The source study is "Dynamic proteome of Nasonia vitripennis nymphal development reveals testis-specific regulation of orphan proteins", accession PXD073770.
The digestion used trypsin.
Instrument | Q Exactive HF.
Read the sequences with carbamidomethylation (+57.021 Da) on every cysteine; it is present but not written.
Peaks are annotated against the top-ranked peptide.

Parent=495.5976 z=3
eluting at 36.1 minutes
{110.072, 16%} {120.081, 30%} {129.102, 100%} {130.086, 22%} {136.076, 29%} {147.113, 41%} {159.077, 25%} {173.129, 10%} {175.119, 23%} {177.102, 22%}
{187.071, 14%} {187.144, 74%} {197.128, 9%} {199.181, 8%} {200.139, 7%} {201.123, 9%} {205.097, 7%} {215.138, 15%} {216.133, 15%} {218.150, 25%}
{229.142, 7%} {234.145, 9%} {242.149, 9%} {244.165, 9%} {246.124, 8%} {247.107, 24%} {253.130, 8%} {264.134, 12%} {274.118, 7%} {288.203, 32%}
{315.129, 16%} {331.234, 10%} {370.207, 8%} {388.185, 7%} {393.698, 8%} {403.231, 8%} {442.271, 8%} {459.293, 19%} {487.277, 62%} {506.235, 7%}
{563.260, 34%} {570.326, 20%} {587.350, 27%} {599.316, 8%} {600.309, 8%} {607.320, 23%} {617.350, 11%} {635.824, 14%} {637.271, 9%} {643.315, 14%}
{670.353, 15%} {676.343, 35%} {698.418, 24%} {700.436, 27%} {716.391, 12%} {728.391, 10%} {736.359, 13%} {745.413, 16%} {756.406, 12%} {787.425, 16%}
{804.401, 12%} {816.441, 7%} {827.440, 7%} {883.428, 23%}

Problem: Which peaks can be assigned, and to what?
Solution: {"175.119": "y1", "607.320": "y5", "736.359": "y6", "883.428": "y7", "600.309": "y10++", "635.824": "y11++", "215.138": "b2", "197.128": "b2-H2O", "187.144": "a2", "120.081": "Imm-F", "136.076": "Imm-Y"}

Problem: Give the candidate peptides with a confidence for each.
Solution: TIATSKFEPTYAR
Match probability: 0.99
Another precursor seems to contribute: KDQINAAQDELIK/3 at m/z 495.93, with y1 147.113, b5 599.316, y5 617.350, b6 670.353, y6 745.413, y7 816.441